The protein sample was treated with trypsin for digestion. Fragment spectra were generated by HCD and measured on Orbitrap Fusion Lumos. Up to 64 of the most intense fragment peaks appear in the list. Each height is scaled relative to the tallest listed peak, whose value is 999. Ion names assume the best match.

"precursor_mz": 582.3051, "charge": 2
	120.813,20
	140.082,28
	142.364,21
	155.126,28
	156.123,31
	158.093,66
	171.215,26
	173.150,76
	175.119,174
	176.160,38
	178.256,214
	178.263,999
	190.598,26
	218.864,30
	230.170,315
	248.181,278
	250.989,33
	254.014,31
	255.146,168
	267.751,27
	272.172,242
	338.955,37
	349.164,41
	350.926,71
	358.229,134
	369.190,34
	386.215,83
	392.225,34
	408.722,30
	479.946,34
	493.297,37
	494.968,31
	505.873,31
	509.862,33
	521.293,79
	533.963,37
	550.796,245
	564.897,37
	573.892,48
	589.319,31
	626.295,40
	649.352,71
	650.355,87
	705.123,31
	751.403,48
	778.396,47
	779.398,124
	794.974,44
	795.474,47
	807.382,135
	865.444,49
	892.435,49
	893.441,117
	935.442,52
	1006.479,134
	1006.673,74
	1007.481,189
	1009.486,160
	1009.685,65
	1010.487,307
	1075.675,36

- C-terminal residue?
  R, arginine.

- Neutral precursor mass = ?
  M = (m/z − 1.00728) × 2 = 1162.596 Da.

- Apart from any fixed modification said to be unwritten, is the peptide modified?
  Modified: yes (a TMT 6/10/11-plex tag on the N-terminus).

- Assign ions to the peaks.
  y1 175.119, y2 272.172, y3 386.215, b1 358.229, b2 521.293, b3 649.352, b4 778.396, b5 892.435, y1-NH3 158.093, y2-NH3 255.146, y3-NH3 369.190, y5-NH3 626.295, a2 493.297, tag ion 230.170

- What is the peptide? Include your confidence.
  [TMT6plex]-QYQENPR
Confidence: near certain

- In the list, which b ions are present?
  b1, b2, b3, b4 and b5.